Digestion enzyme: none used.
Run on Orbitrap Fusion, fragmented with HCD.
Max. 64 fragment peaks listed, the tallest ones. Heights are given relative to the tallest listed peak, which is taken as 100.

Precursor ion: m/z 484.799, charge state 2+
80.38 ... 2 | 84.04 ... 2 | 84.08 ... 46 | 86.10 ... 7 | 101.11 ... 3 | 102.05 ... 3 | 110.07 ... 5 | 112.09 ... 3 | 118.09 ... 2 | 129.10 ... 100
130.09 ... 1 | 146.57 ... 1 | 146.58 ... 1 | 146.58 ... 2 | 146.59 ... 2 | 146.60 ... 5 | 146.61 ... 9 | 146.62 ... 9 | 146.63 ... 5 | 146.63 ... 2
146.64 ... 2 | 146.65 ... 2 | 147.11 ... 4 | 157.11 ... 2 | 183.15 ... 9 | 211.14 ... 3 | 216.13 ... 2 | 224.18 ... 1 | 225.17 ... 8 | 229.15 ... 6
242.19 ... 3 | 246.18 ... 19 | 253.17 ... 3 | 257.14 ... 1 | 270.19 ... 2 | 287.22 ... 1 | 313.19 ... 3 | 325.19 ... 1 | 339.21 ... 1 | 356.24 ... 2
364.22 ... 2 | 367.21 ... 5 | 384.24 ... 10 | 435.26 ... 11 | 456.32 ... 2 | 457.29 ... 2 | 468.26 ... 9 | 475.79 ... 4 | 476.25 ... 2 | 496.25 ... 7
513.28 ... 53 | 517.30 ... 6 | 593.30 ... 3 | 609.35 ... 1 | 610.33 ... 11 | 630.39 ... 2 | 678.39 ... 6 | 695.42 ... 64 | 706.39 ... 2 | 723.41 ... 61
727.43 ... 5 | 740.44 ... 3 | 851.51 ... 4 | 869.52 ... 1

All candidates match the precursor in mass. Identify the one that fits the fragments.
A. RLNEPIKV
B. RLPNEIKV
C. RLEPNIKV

Option A: RLNEPIKV. Number of matched b and y ions: 10 for A, 6 for B and 6 for C.

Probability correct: 99%
Interpreted peaks:
immonium E-18 84.04
immonium K-17 84.08
immonium L/I 86.10
immonium K 101.11
immonium E 102.05
immonium R-17 112.09
y1 118.09
y2-17 229.15
y2 246.18
b2-17 253.17
b4^2 257.14
b2 270.19
a3 356.24
b3-17 367.21
b3 384.24
y4 456.32
precursor-18^2 475.79
b4-17 496.25
b4 513.28
b5-17 593.30
b5 610.33
a6 695.42
b6-17 706.39
b6 723.41
b7 851.51